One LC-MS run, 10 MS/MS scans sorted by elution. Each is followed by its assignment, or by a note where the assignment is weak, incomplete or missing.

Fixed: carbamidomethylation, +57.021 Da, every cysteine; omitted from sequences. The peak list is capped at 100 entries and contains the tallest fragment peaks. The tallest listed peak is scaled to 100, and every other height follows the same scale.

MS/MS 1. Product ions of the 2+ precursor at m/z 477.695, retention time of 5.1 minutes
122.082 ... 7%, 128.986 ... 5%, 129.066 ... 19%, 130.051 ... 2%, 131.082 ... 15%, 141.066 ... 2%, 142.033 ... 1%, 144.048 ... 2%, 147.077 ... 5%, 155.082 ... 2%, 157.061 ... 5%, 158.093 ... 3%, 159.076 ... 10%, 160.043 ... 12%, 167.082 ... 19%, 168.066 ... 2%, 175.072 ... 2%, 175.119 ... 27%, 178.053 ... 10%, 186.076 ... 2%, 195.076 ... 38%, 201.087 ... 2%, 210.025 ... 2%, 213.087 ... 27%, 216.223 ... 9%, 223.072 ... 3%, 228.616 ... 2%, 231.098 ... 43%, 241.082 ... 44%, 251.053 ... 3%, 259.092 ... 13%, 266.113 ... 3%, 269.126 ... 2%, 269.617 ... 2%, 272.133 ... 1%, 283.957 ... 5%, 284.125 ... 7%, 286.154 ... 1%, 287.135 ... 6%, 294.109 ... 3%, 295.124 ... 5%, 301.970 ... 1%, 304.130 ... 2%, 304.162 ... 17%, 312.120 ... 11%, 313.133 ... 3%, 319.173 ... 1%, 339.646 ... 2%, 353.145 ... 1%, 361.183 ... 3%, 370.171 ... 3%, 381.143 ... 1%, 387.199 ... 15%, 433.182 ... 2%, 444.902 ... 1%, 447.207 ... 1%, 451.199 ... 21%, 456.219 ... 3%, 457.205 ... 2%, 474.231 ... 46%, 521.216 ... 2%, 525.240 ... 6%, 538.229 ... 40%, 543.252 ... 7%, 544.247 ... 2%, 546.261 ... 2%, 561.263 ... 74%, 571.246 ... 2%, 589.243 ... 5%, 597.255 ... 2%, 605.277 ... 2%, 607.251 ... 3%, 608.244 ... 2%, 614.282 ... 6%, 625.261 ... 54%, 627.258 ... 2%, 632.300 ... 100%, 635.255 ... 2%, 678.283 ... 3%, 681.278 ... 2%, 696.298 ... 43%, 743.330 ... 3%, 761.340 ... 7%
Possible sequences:
#1 EEASSM[+15.9949]ER | confident
Ions assigned: 175.119 y1, 304.162 y2, 451.199 y3, 538.229 y4, 269.617 y4 2+, 625.261 y5, 313.133 y5 2+, 696.298 y6, 259.092 b2, 158.093 y1-NH3, 286.154 y2-H2O, 287.135 y2-NH3, 387.199 y3-CH4SO, 433.182 y3-H2O, 474.231 y4-CH4SO, 561.263 y5-CH4SO, 607.251 y5-H2O, 304.130 y5-H2O 2+, 632.300 y6-CH4SO, 678.283 y6-H2O, 339.646 y6-H2O 2+, 761.340 y7-CH4SO, 241.082 b2-H2O, 312.120 b3-H2O, 231.098 a2

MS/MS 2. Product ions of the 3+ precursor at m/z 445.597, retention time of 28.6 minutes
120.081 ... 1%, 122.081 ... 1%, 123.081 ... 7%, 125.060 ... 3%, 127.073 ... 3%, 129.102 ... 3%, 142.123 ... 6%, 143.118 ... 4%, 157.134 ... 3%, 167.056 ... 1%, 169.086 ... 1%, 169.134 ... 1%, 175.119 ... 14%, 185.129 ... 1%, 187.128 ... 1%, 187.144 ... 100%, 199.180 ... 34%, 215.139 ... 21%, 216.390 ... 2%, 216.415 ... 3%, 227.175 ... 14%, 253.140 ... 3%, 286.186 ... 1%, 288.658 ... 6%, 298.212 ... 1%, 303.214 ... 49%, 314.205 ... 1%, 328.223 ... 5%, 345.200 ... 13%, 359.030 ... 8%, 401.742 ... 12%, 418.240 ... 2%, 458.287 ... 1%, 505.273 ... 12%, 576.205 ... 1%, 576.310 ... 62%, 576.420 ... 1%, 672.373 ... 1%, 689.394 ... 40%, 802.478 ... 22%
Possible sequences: no confident match

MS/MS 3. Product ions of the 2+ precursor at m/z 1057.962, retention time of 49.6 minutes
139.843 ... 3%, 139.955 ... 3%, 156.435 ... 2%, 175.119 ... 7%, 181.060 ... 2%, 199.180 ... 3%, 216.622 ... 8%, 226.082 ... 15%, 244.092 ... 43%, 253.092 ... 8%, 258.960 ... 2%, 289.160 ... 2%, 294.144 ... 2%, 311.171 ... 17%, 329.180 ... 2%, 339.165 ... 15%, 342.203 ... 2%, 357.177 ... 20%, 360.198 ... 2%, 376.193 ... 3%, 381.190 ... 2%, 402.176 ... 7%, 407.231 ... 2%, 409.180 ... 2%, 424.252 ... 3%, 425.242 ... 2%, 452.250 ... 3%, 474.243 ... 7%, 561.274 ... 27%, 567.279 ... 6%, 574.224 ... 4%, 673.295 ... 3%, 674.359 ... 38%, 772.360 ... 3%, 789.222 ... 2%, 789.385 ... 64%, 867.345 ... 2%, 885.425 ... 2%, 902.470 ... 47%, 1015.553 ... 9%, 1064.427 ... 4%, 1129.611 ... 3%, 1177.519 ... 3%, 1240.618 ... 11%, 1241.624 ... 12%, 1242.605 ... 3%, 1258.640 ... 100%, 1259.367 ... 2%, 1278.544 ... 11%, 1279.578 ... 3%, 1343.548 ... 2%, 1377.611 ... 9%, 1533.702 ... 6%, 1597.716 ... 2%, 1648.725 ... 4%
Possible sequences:
#1 TYHDGVVTINM[+15.9949]MCAESNR via the M+1 peak | probable
Ions assigned: 175.119 y1, 289.160 y2, 376.193 y3, 867.345 y7, 1597.716 y14, 402.176 b3, 574.224 b5, 673.295 b6, 772.360 b7, 1064.427 y9-CH4SO, 1533.702 y14-CH4SO

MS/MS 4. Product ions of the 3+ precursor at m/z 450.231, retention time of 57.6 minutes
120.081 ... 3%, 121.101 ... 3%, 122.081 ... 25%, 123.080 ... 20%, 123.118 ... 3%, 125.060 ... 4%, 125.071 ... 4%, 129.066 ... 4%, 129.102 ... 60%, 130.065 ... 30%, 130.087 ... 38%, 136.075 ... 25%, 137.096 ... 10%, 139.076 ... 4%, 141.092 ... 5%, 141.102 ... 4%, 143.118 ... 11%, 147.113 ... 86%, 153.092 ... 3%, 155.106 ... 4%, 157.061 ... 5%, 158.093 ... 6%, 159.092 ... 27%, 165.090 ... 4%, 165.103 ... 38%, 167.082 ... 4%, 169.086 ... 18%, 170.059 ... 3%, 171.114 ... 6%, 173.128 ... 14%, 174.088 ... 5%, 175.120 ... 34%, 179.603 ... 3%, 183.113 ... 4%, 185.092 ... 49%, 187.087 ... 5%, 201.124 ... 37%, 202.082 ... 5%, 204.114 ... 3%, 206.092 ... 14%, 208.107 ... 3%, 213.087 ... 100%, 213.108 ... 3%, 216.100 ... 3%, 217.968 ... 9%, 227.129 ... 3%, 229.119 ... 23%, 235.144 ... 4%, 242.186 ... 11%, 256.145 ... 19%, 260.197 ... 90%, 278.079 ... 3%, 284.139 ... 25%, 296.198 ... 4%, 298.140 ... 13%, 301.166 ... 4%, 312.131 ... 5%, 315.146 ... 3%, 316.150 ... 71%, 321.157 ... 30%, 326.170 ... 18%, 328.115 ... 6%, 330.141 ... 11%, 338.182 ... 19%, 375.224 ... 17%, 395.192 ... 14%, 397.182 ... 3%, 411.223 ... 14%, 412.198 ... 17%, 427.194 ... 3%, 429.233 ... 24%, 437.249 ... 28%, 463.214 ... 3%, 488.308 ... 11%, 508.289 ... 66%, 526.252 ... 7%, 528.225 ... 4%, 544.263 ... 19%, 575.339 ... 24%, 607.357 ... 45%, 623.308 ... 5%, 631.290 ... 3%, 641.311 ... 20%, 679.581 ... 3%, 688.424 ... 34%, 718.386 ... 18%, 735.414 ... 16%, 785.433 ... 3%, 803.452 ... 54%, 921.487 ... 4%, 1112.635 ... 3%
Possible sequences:
#1 NSQPWQVAVYR via the M+1 peak | confident
Ions assigned: 175.120 y1, 338.182 y2, 437.249 y3, 508.289 y4, 607.357 y5, 735.414 y6, 921.487 y7, 202.082 b2, 330.141 b3, 427.194 b4, 158.093 y1-NH3, 321.157 y2-NH3, 718.386 y6-NH3, 312.131 b3-H2O, 174.088 a2, 412.198 int(QPW), 136.075 imm. Y, 159.092 imm. W

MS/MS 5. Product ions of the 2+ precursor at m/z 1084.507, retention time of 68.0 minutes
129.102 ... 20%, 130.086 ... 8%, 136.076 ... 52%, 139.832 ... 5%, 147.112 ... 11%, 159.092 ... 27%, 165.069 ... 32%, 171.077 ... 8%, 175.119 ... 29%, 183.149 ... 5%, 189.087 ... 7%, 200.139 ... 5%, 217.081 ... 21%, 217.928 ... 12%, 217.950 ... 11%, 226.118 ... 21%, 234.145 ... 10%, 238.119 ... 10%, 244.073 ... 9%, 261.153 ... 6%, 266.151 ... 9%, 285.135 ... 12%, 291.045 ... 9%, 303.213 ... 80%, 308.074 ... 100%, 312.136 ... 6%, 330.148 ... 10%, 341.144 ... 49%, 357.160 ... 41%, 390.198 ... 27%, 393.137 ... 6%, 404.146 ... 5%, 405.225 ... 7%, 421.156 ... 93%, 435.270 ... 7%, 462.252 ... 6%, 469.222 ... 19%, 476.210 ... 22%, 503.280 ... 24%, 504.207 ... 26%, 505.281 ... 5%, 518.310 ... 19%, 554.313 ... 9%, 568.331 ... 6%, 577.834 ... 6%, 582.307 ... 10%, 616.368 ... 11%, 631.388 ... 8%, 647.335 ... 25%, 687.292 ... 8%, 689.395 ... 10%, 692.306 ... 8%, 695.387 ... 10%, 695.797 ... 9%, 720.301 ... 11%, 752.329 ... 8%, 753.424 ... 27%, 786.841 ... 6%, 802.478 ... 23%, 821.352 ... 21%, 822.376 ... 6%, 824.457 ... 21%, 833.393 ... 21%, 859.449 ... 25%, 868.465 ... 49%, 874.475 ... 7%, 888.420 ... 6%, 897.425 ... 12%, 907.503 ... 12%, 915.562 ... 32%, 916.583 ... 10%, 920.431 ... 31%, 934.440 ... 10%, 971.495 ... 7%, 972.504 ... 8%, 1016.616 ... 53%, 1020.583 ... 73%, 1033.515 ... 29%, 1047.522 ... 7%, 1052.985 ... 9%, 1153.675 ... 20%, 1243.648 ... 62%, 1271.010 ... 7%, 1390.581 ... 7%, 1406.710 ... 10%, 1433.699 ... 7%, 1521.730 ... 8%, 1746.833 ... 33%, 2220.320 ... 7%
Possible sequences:
#1 M[+15.9949]CLPQDYPILSGENADLSK via the M+1 peak | confident
Ions assigned: 147.112 y1, 234.145 y2, 462.252 y4, 647.335 y6, 833.393 y8, 920.431 y9, 1033.515 y10, 1243.648 y12, 1406.710 y13, 1521.730 y14, 1746.833 y16, 308.074 b2, 421.156 b3, 129.102 y1-H2O, 130.086 y1-NH3, 244.073 b2-CH4SO, 357.160 b3-CH4SO, 341.144 int(PQD), 504.207 int(PQDY), 136.076 imm. Y

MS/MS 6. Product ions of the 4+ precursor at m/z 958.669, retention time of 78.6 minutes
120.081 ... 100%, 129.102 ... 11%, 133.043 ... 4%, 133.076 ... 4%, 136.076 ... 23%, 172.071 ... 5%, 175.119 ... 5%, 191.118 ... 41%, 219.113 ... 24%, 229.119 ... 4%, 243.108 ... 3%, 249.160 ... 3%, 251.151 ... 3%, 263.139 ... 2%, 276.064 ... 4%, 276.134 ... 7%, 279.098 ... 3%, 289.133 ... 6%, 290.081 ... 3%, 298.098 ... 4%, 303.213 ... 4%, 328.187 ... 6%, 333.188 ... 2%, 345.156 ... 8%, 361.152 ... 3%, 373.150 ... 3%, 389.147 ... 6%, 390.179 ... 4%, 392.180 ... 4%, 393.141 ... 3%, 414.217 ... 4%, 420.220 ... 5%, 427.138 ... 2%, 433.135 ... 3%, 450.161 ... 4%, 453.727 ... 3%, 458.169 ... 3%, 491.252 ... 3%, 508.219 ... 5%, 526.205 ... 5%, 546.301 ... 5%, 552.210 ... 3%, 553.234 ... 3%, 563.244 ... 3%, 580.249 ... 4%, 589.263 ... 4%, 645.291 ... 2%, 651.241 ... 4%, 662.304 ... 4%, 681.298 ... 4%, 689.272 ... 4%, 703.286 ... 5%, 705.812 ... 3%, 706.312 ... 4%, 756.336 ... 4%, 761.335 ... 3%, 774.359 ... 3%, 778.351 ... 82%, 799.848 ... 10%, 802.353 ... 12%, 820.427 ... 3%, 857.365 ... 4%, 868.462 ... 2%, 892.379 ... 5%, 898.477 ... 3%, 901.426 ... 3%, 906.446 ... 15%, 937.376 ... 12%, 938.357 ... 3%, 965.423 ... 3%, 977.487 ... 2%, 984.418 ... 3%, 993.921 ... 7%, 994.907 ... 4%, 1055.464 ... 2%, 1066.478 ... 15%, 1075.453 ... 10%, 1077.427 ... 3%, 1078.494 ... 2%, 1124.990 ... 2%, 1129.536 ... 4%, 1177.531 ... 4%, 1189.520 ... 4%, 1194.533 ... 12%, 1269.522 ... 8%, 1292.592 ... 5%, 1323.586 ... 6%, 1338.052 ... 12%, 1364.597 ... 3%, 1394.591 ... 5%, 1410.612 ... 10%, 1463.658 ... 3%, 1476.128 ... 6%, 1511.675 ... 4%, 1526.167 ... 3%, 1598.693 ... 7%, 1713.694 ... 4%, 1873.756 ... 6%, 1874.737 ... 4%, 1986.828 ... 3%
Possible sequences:
#1 FAGNYDLVYLHCEVYLCDSTSEQCKPTCSGTR via the M+1 peak | confident
Ions assigned: 175.119 y1, 333.188 y3, 420.220 y4, 580.249 y5, 681.298 y6, 778.351 y7, 906.446 y8, 453.727 y8 2+, 1066.478 y9, 1194.533 y10, 1323.586 y11, 1410.612 y12, 705.812 y12 2+, 1511.675 y13, 756.336 y13 2+, 1598.693 y14, 799.848 y14 2+, 857.365 y15 2+, 1873.756 y16, 937.376 y16 2+, 1986.828 y17, 993.921 y17 2+, 1075.453 y18 2+, 1124.990 y19 2+, 1189.520 y20 2+, 1269.522 y21 2+, 1338.052 y22 2+, 892.379 y22 3+, 1394.591 y23 2+, 1476.128 y24 2+, 984.418 y24 3+, 219.113 b2, 276.134 b3, 390.179 b4, 553.234 b5, 761.335 y7-NH3, 589.263 y10-NH3 2+, 373.150 b4-NH3, 651.241 b6-NH3, 191.118 a2, 172.071 int(GN), 229.119 int(DL), 243.108 int(AGN), 251.151 int(LH), 263.139 int(VY), 276.064 int(CD), 279.098 int(YD), 289.133 int(CK), 290.081 int(CE), 298.098 int(HC), 328.187 int(DLV), 389.147 int(CEV), 392.180 int(YDL), 393.141 int(NYD), 414.217 int(YLH), 427.138 int(HCE), 450.161 int(GNYD), 491.252 int(YDLV), 526.205 int(HCEV), 552.210 int(CEVY), 120.081 imm. F, 133.043 imm. C(cam), 136.076 imm. Y, 706.312 y12 2+ M+1

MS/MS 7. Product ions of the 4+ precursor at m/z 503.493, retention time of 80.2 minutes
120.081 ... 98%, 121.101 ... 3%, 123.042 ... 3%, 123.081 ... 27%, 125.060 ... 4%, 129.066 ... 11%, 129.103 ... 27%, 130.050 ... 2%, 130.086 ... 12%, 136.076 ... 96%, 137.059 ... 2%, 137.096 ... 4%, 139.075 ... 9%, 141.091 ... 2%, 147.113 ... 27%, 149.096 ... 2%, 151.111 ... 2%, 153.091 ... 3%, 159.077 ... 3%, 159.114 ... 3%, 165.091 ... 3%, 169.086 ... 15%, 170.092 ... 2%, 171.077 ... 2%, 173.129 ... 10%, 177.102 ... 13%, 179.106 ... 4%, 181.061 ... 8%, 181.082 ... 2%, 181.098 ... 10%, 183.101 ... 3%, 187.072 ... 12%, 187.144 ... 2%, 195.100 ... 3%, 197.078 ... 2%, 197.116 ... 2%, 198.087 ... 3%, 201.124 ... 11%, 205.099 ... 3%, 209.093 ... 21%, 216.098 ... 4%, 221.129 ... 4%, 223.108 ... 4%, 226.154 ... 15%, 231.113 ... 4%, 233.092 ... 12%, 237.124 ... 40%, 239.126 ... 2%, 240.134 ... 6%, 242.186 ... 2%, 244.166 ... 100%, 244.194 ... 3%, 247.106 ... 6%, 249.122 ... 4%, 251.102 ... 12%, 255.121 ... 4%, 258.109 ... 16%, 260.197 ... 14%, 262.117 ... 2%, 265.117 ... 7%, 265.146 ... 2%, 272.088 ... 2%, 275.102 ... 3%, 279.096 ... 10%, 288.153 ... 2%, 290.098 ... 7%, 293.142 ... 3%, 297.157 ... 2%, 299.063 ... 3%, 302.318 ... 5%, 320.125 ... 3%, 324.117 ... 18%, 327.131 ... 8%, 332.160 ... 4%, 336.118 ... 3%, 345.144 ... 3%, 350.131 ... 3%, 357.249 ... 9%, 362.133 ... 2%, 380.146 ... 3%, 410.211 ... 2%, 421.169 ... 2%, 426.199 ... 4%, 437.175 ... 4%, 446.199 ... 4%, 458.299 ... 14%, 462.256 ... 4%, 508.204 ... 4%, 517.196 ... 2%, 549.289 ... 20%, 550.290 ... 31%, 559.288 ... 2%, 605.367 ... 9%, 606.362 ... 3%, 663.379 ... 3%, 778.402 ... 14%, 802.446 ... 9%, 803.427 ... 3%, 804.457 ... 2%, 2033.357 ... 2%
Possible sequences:
#1 AGEYSVTYDGFNTFTIPK via the M+1 peak | confident
Ions assigned: 147.113 y1, 244.166 y2, 357.249 y3, 458.299 y4, 605.367 y5, 129.066 b2, 258.109 b3, 421.169 b4, 508.204 b5, 129.103 y1-H2O, 130.086 y1-NH3, 226.154 y2-H2O, 802.446 y7-H2O, 803.427 y7-NH3, 159.077 int(GE-CO), 173.129 int(VT-CO), 177.102 int(GF-CO), 187.072 int(GE), 198.087 int(NT-H2O), 201.124 int(VT), 205.099 int(GF), 216.098 int(NT), 221.129 int(TF-CO), 223.108 int(YS-CO), 231.113 int(TF-H2O), 233.092 int(YS-H2O), 237.124 int(TY-CO), 247.106 int(TY-H2O), 249.122 int(TF), 251.102 int(YS), 262.117 int(FN), 265.117 int(TY), 279.096 int(YD), 320.125 int(DGF), 336.118 int(YDG), 362.133 int(EYS-H2O), 380.146 int(EYS), 120.081 imm. F, 136.076 imm. Y

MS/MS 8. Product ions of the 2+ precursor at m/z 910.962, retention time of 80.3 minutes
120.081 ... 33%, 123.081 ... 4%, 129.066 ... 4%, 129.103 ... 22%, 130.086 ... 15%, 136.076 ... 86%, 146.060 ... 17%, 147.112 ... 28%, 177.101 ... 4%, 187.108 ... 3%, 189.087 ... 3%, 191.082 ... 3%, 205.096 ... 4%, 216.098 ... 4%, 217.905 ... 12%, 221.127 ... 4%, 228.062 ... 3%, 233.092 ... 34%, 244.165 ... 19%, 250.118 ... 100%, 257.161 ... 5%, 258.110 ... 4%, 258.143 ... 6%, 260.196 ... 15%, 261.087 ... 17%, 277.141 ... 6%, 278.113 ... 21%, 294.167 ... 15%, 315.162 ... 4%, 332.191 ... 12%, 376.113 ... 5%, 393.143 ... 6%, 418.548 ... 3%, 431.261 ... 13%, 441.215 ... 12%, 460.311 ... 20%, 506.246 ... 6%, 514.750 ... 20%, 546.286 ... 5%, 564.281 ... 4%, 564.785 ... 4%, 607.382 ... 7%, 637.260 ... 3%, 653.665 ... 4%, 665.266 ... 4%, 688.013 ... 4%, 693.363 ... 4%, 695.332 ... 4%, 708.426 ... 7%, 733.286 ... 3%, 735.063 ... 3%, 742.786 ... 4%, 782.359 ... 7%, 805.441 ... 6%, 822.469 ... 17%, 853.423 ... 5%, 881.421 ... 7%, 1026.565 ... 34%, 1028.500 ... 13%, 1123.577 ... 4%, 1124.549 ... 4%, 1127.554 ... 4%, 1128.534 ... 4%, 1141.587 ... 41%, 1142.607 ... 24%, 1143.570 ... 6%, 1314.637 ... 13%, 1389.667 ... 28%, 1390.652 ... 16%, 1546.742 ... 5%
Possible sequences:
#1 HRPDFEVFVFDVGQK via the M+1 peak | confident
Ions assigned: 147.112 y1, 332.191 y3, 431.261 y4, 546.286 y5, 693.363 y6, 294.167 b2, 506.246 b4, 782.359 b6, 881.421 b7, 441.215 b7 2+, 1028.500 b8, 514.750 b8 2+, 1127.554 b9, 564.281 b9 2+, 1389.667 b11, 695.332 b11 2+, 129.103 y1-H2O, 130.086 y1-NH3, 257.161 y2-H2O, 258.143 y2-NH3, 315.162 y3-NH3, 277.141 b2-NH3, 120.081 imm. F, 564.785 b9 2+ M+1

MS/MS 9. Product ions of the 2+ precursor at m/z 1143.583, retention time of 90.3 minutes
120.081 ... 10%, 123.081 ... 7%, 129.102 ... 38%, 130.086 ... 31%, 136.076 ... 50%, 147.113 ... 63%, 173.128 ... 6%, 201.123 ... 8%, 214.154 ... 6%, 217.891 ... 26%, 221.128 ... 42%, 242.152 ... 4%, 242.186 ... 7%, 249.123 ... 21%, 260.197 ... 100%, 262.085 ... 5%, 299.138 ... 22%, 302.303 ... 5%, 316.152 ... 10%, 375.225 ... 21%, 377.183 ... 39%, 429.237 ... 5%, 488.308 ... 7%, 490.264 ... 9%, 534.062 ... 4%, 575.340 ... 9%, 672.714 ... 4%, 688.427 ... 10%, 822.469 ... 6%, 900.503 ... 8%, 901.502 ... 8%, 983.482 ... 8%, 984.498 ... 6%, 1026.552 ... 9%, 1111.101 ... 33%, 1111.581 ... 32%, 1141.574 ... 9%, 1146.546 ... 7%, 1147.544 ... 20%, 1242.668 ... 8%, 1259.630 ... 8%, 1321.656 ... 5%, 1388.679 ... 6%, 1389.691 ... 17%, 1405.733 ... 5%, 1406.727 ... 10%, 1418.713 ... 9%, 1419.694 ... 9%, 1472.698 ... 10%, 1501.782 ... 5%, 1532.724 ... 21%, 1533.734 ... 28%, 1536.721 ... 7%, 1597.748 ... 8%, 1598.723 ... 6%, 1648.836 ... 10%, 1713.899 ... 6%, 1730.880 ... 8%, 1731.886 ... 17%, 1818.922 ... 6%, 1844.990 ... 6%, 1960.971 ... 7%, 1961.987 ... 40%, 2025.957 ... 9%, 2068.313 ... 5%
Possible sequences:
#1 TFQLM[+15.9949]ELYGREPDLSLDIK via the M+2 peak | confident
Ions assigned: 147.113 y1, 260.197 y2, 375.225 y3, 488.308 y4, 575.340 y5, 688.427 y6, 900.503 y8, 1242.668 y11, 1405.733 y12, 249.123 b2, 377.183 b3, 490.264 b4, 129.102 y1-H2O, 130.086 y1-NH3, 242.186 y2-H2O, 1501.782 y13-NH3, 1960.971 b17-CH4SO, 221.128 a2, 173.128 int(LS-CO), 201.123 int(LS), 214.154 int(QL-CO), 242.152 int(QL), 316.152 int(DLS), 429.237 int(DLSL), 120.081 imm. F, 136.076 imm. Y, 901.502 y8 M+1, 1406.727 y12 M+1, 1961.987 b17-CH4SO M+1

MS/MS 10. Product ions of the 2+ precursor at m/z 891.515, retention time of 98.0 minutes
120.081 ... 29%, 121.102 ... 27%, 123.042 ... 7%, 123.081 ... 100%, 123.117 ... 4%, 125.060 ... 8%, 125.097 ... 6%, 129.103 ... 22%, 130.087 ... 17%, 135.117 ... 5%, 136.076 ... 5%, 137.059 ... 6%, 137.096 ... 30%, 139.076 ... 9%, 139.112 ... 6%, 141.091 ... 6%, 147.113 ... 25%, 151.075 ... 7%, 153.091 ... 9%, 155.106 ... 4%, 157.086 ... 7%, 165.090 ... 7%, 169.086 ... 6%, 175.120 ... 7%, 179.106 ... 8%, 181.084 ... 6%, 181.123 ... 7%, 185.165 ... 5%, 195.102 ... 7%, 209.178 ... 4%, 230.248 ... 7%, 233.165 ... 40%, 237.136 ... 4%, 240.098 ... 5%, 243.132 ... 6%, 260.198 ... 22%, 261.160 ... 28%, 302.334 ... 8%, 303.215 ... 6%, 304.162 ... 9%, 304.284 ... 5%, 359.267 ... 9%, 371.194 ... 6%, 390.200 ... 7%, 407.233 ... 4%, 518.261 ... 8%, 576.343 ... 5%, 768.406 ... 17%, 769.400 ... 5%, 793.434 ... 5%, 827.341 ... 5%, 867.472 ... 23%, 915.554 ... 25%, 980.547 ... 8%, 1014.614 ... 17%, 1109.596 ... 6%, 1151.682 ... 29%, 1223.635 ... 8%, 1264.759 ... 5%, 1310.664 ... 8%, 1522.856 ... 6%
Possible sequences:
#1 FLEQIHVLENSLVLK | confident
Ions assigned: 147.113 y1, 260.198 y2, 359.267 y3, 915.554 y8, 1014.614 y9, 1151.682 y10, 576.343 y10 2+, 1264.759 y11, 261.160 b2, 390.200 b3, 518.261 b4, 768.406 b6, 867.472 b7, 980.547 b8, 1109.596 b9, 1223.635 b10, 1310.664 b11, 1522.856 b13, 129.103 y1-H2O, 130.087 y1-NH3, 233.165 a2, 237.136 int(HV), 243.132 int(LE), 371.194 int(LEQ), 120.081 imm. F

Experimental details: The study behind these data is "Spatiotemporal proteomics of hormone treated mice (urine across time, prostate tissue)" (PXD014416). Source organism: Mus musculus. Experimental condition: material: urine; treatment: untreated (before hormone pellet); time: 0 weeks. Protein cleavage by trypsin. Instrument and fragmentation method: Q Exactive, HCD.